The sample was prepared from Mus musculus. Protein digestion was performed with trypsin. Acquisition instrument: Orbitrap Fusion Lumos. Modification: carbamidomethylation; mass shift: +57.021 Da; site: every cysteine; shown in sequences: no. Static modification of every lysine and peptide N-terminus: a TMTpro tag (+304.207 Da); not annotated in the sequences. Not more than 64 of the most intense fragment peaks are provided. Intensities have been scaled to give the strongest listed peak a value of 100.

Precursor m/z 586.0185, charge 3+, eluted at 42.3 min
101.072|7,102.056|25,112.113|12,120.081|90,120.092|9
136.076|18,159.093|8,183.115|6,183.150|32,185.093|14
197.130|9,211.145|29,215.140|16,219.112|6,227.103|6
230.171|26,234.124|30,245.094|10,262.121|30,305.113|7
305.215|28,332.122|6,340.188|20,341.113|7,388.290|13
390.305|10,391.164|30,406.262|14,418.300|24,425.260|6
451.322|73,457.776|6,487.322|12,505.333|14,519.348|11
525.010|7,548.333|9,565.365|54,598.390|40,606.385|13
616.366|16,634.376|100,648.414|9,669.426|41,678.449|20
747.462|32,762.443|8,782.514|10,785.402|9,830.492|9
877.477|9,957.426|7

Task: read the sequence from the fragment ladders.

Converting the precursor at m/z 586.0185 (3+) to neutral mass gives 1755.034 Da.

Starting from water plus a proton (19.018), the y series reads from the C-terminus:
y1 451.322: +432.304 = K(+304.21)
y2 565.365: +114.043 = N
y3 678.449: +113.084 = L/I
Final y -> MH+: 1077.59 = residues left unassigned

Take a proton (1.007) as the start and read the b series from the N-terminus:
b1 418.300: +417.293 = L/I with the terminal +304.21
b2 505.333: +87.033 = S
b3 634.376: +129.043 = E
b4 747.462: +113.086 = L/I

b 747.462 plus y 678.449 differs from the neutral mass plus two protons by 331.14 = residues left unassigned

Partial sequence: LSEL<gap 331.14>LNK. L = Leu or Ile.

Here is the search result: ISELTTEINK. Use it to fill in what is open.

Gap 331.14 -> TTE (331.138)
The peptide's calculated mass is 1755.028 Da.

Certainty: 99%
Peak labels: 634.376 b3, 451.322 y1, 565.365 y2, 747.462 b4, 305.215 whole tag, 102.056 immonium E, 418.300 b1, 678.449 y3, 616.366 b3-H2O, 505.333 b2, 606.385 a3, 487.322 b2-H2O, 390.305 a1, 830.492 b5-H2O, 548.333 y2-NH3